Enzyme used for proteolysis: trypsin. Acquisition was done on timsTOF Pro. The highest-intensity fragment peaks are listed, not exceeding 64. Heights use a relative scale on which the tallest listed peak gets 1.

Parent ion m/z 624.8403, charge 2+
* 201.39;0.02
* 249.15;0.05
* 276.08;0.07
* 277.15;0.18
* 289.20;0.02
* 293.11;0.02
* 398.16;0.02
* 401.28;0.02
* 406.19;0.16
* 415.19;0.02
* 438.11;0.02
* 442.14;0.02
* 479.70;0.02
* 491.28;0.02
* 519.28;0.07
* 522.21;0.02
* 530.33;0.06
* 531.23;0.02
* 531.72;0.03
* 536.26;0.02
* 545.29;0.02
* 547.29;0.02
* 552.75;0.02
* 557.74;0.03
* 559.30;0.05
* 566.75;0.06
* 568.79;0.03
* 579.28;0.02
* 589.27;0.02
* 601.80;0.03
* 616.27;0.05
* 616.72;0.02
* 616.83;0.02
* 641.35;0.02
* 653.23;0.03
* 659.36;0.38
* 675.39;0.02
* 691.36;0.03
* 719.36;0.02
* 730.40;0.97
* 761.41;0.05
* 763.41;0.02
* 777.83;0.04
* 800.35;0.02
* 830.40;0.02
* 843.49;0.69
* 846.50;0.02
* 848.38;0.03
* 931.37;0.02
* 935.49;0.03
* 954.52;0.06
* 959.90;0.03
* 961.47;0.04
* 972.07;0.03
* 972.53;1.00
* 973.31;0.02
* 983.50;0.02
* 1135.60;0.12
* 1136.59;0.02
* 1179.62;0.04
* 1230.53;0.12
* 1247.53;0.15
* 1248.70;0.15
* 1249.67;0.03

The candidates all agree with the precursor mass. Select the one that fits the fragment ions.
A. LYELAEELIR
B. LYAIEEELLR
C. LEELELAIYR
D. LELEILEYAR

Choice A (LYELAEELIR). In terms of matched b and y ions, the counts are 11 for A, 7 for B, 1 for C and 1 for D.

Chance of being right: 99%
Fragment matches:
277.15,b2
293.11,int YE
401.28,y3
406.19,b3
491.28,a4
519.28,b4
530.33,y4
559.30,y9-H2O++
641.35,y5-H2O
659.36,y5
691.36,a6
719.36,b6
730.40,y6
830.40,b7-H2O
843.49,y7
848.38,b7
954.52,y8-H2O
961.47,b8
972.53,y8
1135.60,y9